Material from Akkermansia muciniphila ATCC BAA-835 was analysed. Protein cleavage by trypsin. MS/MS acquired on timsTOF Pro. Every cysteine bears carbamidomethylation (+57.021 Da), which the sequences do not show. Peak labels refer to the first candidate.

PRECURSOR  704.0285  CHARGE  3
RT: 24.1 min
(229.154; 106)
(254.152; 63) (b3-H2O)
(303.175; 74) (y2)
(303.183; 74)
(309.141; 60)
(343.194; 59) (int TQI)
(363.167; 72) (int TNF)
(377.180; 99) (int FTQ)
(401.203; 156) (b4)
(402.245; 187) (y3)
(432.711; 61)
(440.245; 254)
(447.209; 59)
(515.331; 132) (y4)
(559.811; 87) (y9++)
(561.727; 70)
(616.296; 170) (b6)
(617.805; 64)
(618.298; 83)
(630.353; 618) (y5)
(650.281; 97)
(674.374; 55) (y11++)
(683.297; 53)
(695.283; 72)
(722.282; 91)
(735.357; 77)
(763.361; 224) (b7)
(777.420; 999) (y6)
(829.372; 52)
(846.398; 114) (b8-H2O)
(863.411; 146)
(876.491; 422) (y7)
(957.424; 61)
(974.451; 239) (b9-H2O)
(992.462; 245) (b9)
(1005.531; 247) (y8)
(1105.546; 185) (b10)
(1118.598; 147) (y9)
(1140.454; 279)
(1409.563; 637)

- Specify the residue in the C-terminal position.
  R, that is, arginine.

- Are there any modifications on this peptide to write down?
  No, nothing to report.

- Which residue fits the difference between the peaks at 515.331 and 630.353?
  Between the peaks lies a gap of 115.022, matching aspartate (D), for which the residue mass is 115.027.

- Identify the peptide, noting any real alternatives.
  ISAETNFTQIEVFDIVQR
Estimated confidence: 0.99

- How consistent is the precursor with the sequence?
  Using the theoretical m/z of 704.0320, one obtains an error of -5.0 ppm.

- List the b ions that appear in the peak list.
  b4, b6, b7, b9 and b10.

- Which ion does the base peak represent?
  m/z 777.420: y6, the last 6 residues (FDIVQR), charge 1+.